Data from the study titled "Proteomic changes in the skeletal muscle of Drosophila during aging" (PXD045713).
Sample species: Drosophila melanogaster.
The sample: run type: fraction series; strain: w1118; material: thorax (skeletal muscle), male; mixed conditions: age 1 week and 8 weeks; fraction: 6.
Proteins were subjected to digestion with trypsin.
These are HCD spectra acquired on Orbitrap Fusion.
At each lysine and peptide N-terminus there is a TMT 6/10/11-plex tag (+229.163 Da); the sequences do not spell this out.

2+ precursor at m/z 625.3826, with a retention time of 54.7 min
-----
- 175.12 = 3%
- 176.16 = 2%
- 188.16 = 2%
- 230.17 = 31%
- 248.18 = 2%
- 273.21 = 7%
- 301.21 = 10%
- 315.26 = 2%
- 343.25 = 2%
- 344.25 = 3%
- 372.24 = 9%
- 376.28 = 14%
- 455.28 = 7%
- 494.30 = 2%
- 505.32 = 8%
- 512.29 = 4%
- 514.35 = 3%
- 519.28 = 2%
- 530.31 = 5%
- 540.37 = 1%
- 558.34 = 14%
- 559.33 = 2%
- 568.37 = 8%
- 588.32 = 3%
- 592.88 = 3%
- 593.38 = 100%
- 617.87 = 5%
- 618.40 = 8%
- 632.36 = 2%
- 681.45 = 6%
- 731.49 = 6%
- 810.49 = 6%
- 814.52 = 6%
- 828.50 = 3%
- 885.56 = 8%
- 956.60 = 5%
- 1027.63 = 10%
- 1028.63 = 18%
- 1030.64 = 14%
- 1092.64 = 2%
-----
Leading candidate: AAM[+15.9949]LLEK
Posterior probability: 99%
Mods: oxidation on M3 | Chemical formula: C50[13C]8H102N10[15N]2O15S | Precursor error: -0.9 ppm | Bond coverage: 6 of 6 | Observed mass: 1248.751 Da | Residues the ladder does not order: none
Explained peaks: 230.17 (cleaved tag) | 273.21 (a1) | 301.21 (b1) | 344.25 (a2) | 372.24 (b2) | 376.28 (y1) | 455.28 (b3-CH4SO) | 505.32 (y2) | 519.28 (b3) | 568.37 (b4-CH4SO) | 593.38 (prec-CH4SO^2) | 618.40 (y3) | 632.36 (b4) | 681.45 (b5-CH4SO) | 731.49 (y4) | 810.49 (b6-CH4SO) | 814.52 (y5-CH4SO) | 885.56 (y6-CH4SO)